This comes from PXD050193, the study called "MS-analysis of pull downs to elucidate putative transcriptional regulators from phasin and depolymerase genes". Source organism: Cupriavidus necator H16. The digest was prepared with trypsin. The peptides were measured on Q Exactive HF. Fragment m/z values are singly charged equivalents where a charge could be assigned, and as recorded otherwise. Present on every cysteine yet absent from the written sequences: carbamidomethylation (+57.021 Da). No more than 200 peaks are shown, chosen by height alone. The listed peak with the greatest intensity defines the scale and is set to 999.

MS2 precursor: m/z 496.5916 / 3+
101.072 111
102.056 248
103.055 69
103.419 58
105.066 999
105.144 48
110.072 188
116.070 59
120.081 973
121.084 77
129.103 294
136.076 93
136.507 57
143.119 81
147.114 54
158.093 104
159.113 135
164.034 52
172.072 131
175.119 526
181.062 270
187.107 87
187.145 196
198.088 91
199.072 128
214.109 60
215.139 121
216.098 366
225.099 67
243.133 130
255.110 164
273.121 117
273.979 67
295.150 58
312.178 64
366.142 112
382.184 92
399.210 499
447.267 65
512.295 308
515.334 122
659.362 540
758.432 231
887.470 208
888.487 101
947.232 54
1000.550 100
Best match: SQNGTLEVFISHR (99%)
Formula: C64H102N20O21
Precursor mass error: +0.1 ppm
Backbone bonds with an ion: 9 of 12
Taxon: Cupriavidus necator
Residues whose order the peaks leave open: S1-Q2, N3-T5
Peak labels:
120.081,Imm-F
659.362,y(5)
175.119,y(1)
399.210,y(3)
216.098,b(2)
512.295,y(4)
102.056,Imm-E
758.432,y(6)
887.470,y(7)
187.145,internal TL-CO
110.072,Imm-H
255.110,internal NGT-H2O
172.072,internal NG
243.133,internal LE
199.072,b(2)-NH3
215.139,internal TL
273.121,internal NGT
101.072,Imm-Q
158.093,y(1)-NH3
1000.550,y(8)
382.184,y(3)-NH3
198.088,b(2)-H2O
121.084,Imm-F M+1
225.099,internal SH
312.178,y(2)
295.150,y(2)-NH3